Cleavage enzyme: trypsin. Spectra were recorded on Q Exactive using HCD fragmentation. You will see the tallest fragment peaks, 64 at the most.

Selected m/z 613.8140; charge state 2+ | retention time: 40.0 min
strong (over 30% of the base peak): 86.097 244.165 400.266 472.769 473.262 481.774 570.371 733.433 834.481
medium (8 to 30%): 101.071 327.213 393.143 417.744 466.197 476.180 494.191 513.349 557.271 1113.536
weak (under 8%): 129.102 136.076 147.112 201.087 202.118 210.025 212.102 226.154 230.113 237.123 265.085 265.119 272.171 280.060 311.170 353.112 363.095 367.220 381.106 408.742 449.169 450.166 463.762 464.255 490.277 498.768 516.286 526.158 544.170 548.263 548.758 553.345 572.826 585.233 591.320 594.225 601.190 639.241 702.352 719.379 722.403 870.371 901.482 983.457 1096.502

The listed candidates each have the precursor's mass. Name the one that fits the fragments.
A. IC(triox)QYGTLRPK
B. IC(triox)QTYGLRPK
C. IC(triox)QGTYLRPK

Best fit: B
Matching b and y ions: 12 for A, 16 for B and 13 for C.

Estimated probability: 90%
Annotation:
immonium L/I: 86.097
immonium Q: 101.071
y1-H2O: 129.102
immonium Y: 136.076
y1: 147.112
internal QT-CO: 202.118
internal QT-H2O: 212.102
y2-H2O: 226.154
internal QT: 230.113
internal TY-CO: 237.123
y2: 244.165
b2: 265.085
internal TY: 265.119
internal C(triox)Q: 280.060
internal GLR: 327.213
internal C(triox)QT-H2O: 363.095
y6²⁺: 367.220
internal C(triox)QT: 381.106
b3: 393.143
y3: 400.266
y7-H2O²⁺: 408.742
y7²⁺: 417.744
a4: 466.197
y8-H2O²⁺: 472.769
y8-NH3²⁺: 473.262
b4-H2O: 476.180
y8²⁺: 481.774
internal YGLR: 490.277
b4: 494.191
y4: 513.349
internal C(triox)QTY: 544.170
y9-H2O²⁺: 548.263
y9-NH3²⁺: 548.758
y5-NH3: 553.345
y9²⁺: 557.271
y5: 570.371
b5-H2O: 639.241
y6: 733.433
y7: 834.481
b8: 983.457
y9-NH3: 1096.502
y9: 1113.536